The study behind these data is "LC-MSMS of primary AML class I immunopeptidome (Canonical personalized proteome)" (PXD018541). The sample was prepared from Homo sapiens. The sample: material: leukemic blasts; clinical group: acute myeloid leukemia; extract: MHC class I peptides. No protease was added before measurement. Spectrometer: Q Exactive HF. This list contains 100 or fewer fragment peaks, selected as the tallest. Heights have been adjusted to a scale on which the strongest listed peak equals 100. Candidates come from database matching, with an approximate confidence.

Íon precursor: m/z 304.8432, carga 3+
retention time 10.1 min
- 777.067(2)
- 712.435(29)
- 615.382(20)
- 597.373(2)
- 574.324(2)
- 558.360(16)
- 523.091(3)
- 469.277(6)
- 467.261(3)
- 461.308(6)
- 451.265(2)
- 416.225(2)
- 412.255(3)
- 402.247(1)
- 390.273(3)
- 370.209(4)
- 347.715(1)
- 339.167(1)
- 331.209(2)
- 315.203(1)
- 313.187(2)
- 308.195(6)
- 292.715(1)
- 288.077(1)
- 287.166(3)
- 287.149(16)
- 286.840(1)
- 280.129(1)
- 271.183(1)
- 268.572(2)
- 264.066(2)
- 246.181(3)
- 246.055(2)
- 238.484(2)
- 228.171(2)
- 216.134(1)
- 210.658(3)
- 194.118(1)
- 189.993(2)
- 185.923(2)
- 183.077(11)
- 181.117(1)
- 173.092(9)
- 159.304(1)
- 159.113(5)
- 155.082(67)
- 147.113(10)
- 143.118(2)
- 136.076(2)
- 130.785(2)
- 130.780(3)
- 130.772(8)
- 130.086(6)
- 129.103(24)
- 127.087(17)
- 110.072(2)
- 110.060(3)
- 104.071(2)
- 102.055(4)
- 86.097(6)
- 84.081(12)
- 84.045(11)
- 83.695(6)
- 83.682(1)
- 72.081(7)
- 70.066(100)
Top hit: EAPGPSKVK
Match confidence: firm, 99%
Next best: none found
PTMs: none
Molecular formula: C40H69N11O13
Calculated mass: 911.5076 Da
Error: +0.2 ppm
Bonds covered: 6 of 8
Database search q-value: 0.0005
Source protein: Replication termination factor 2 (RTF2, Q9BY42)
Location: 216-224
Species: Homo sapiens
Neutral mass: 911.508 Da
Order not fixed by the main ion series: E1-A2, S6-K7
Fragment matches: 70.066 [imm. P], 72.081 [imm. V], 84.045 [imm. E-H2O], 84.081 [imm. K-NH3], 102.055 [a1], 127.087 [internal PG-CO], 129.103 [y1-H2O], 130.086 [y1-NH3], 147.113 [y1], 155.082 [internal PG], 173.092 [a2], 183.077 [b2-H2O], 216.134 [internal SK], 228.171 [y2-H2O], 246.181 [y2], 280.129 [b3-H2O], 308.195 [y6²⁺], 313.187 [internal PSK], 315.203 [internal SKV], 339.167 [internal PGPS], 347.715 [y7-H2O²⁺], 370.209 [internal GPSK], 412.255 [internal PSKV], 461.308 [y4], 467.261 [internal PGPSK], 558.360 [y5], 597.373 [y6-H2O], 615.382 [y6], 712.435 [y7]